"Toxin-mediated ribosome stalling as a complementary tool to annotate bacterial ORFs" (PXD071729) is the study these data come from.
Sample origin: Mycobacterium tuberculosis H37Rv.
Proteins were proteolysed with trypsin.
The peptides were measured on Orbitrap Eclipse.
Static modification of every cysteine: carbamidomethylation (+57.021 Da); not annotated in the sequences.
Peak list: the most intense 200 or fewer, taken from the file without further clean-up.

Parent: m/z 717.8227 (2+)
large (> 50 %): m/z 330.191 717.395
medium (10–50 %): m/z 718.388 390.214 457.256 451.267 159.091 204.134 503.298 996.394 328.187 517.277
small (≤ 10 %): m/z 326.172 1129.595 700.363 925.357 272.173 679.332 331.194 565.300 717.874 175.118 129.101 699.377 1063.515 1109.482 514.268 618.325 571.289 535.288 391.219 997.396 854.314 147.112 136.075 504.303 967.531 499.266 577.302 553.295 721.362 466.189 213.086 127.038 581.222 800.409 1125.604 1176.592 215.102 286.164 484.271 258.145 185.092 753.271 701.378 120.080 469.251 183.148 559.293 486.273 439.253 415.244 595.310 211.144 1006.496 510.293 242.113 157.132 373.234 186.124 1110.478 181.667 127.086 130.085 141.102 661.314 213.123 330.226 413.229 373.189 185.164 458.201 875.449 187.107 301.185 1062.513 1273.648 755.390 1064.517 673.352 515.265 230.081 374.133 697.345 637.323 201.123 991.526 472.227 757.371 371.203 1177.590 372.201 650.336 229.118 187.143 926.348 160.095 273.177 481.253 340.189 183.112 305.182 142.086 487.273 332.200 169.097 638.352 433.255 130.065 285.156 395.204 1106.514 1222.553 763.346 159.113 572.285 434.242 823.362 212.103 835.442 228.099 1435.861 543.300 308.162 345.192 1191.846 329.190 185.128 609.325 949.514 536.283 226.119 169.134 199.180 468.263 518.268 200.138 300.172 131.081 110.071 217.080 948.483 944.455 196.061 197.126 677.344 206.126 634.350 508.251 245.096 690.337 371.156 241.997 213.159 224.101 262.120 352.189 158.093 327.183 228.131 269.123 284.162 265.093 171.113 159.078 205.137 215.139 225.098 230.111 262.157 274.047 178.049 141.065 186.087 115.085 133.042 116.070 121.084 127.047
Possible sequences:
#1 DPLLAATGDDMCR - 0.90
PTMs: only the fixed ones; Molecular formula: C57H95N17O22S2; Share of listed intensity explained: 11%; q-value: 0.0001; Protein match: Nitronate monooxygenase (Rv0021c, P71591); Residues whose order the peaks leave open: D1-P2, G8-D9, M11-C12
Annotated peaks:
ion	m/z
immonium C(cam)	133.04
y1-NH3	158.09
y1	175.12
a2	185.09
b2	213.09
b3-H2O	308.16
b3	326.17
b4	439.25
y3	466.19
b5	510.29
y4	581.22
y6	753.27
y7	854.31
y8	925.36
y9	996.39
y9 13C	997.40
y10	1109.48
y10 13C	1110.48
y11	1222.55